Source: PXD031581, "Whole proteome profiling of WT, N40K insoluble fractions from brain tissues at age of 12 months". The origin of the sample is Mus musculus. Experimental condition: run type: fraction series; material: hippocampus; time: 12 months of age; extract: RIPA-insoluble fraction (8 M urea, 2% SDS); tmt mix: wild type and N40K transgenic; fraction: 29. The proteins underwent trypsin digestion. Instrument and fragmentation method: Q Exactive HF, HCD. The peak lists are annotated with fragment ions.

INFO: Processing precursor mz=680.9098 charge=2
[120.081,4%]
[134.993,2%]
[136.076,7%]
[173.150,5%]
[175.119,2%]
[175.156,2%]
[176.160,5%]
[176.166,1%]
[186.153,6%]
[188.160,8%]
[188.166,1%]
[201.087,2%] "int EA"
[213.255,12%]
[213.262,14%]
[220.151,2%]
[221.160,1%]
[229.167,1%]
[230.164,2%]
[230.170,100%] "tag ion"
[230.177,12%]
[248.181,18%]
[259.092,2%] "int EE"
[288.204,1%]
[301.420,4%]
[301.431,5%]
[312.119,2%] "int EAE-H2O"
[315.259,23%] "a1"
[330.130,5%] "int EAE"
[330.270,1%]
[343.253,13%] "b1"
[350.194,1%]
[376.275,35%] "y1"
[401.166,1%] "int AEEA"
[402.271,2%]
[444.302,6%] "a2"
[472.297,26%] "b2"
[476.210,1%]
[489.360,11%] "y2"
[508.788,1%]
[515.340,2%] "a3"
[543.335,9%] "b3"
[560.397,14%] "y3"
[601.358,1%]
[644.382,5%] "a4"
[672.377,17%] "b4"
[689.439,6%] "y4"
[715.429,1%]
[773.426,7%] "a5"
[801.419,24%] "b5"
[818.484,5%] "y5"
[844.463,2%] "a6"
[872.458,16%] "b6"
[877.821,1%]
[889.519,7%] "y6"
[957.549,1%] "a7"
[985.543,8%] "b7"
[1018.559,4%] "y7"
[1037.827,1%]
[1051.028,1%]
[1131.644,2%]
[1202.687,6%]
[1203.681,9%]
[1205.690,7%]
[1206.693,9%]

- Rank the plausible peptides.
  [+229.1629]-IEAEEAIK[+229.1629] [almost certain, 99%]

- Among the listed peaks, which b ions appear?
  b1, b2, b3, b4, b5, b6 and b7.

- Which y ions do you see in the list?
  y1, y2, y3, y4, y5, y6 and y7.

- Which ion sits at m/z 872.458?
  mz=872.458; ion=b6; description=the first 6 residues (IEAEEA), charge 1+